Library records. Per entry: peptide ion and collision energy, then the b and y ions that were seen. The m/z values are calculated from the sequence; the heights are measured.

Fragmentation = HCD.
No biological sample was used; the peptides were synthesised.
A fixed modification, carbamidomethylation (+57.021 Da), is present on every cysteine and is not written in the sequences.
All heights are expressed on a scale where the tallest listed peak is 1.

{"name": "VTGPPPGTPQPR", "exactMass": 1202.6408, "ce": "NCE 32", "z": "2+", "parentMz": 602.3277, "data": [[175.119, 0.238, "y1"], [201.123, 0.286, "b2"], [258.145, 0.218, "b3"], [272.172, 0.082, "y2"], [355.198, 0.150, "b4"], [376.706, 0.140, "y7^2+"], [425.233, 0.707, "y8^2+"], [452.250, 0.026, "b5"], [473.759, 0.719, "y9^2+"], [497.283, 0.114, "y4"], [502.270, 0.096, "y10^2+"], [598.331, 0.014, "y5"], [655.352, 0.068, "y6"], [752.405, 0.663, "y7"], [849.458, 1.000, "y8"], [946.510, 0.071, "y9"], [1003.532, 0.173, "y10"], [1104.580, 0.058, "y11"]]}

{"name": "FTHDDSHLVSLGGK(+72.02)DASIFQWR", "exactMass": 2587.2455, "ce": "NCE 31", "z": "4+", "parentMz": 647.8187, "data": [[175.119, 0.241, "y1"], [181.103, 0.005, "y2^2+"], [245.132, 0.030, "y3^2+"], [249.123, 0.050, "b2"], [318.666, 0.069, "y4^2+"], [352.138, 0.002, "b6^2+"], [361.198, 0.159, "y2"], [375.208, 0.022, "y5^2+"], [386.182, 0.049, "b3"], [418.724, 0.001, "y6^2+"], [420.667, 0.106, "b7^2+"], [477.209, 0.156, "b8^2+"], [489.257, 0.255, "y3"], [522.923, 0.007, "b14^3+"], [526.743, 0.162, "b9^2+"], [561.265, 0.226, "b15^3+"], [570.259, 0.162, "b10^2+"], [584.944, 0.003, "b16^3+"], [613.955, 0.006, "b17^3+"], [616.236, 0.050, "b5"], [626.801, 0.050, "b11^2+"], [629.336, 0.019, "y16^3+"], [636.325, 1.000, "y4"], [655.312, 0.071, "b12^2+"], [683.823, 0.131, "b13^2+"], [703.268, 0.013, "b6"], [743.359, 0.022, "b20^3+"], [749.409, 0.332, "y5"], [768.894, 0.005, "y13^2+"], [783.881, 0.064, "b14^2+"], [805.385, 0.006, "b21^3+"], [818.428, 0.030, "y14^2+"], [836.441, 0.410, "y6"], [840.327, 0.075, "b7"], [841.394, 0.195, "b15^2+"], [876.913, 0.038, "b16^2+"], [907.478, 0.162, "y7"], [920.429, 0.051, "b17^2+"], [953.411, 0.067, "b8"], [1022.505, 0.133, "y8"], [1052.480, 0.180, "b9"], [1102.043, 0.008, "y19^2+"], [1139.512, 0.015, "b10"], [1252.596, 0.038, "b11"], [1309.617, 0.015, "b12"], [1366.639, 0.002, "b13"]]}

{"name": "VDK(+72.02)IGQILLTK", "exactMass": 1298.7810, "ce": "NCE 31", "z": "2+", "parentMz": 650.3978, "data": [[147.113, 0.651, "y1"], [215.103, 0.283, "b2"], [248.160, 0.242, "y2"], [293.166, 0.046, "b5^2+"], [357.195, 0.201, "b6^2+"], [361.245, 0.255, "y3"], [415.219, 1.000, "b3"], [474.329, 0.110, "y4"], [585.324, 0.017, "b5"], [587.413, 0.061, "y5"], [713.383, 0.012, "b6"], [715.471, 0.110, "y6"], [772.493, 0.871, "y7"], [885.577, 0.615, "y8"], [1085.693, 0.116, "y9"], [1200.720, 0.107, "y10"]]}